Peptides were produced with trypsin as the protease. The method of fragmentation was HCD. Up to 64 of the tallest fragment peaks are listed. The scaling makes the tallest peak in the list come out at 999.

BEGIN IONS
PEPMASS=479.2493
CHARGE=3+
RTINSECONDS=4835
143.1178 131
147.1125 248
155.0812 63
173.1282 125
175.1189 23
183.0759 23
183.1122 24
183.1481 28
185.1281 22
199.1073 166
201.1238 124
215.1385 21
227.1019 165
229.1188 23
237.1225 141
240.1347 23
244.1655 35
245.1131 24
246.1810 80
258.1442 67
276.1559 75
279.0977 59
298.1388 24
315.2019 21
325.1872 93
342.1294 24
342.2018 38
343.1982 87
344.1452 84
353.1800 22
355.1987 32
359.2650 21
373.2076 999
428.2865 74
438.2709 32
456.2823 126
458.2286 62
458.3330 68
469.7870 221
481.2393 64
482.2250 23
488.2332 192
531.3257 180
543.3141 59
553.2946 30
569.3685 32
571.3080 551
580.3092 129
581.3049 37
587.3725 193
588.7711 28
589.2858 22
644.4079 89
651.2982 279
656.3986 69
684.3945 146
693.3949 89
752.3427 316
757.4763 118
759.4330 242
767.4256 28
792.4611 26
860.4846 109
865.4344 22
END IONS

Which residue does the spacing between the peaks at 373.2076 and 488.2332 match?
Observed difference: 115.0256. Matching residue: aspartate (D). Residue mass: 115.0269.

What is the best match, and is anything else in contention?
{"KVDIDITYDPEK": 0.99}

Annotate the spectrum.
373.2076 is y3, 571.3080 is b5, 752.3427 is y6, 651.2982 is y5, 147.1125 is y1, 488.2332 is y4, 199.1073 is internal PE-CO, 227.1019 is internal PE, 684.3945 is b6, 456.2823 is b4, 201.1238 is internal DI-CO, 325.1872 is b3-H2O, 343.1982 is b3, 344.1452 is internal DID, 276.1559 is y2, 428.2865 is a4, 656.3986 is a6, 258.1442 is y2-H2O, 279.0977 is internal YD, 543.3141 is a5, 342.2018 is internal IDI, 355.1987 is y3-H2O, 438.2709 is b4-H2O, 553.2946 is b5-H2O, 767.4256 is b7-H2O, 342.1294 is internal DPE, 229.1188 is internal DI, 482.2250 is y8-NH3^2+, 865.4344 is y7, 215.1385 is internal IT, 315.2019 is a3
Likely also present: QAGIEVLVK/2 at m/z 478.79, with 246.1810 is y2, 359.2650 is y3, 458.3330 is y4, 587.3725 is y5, 757.4763 is y7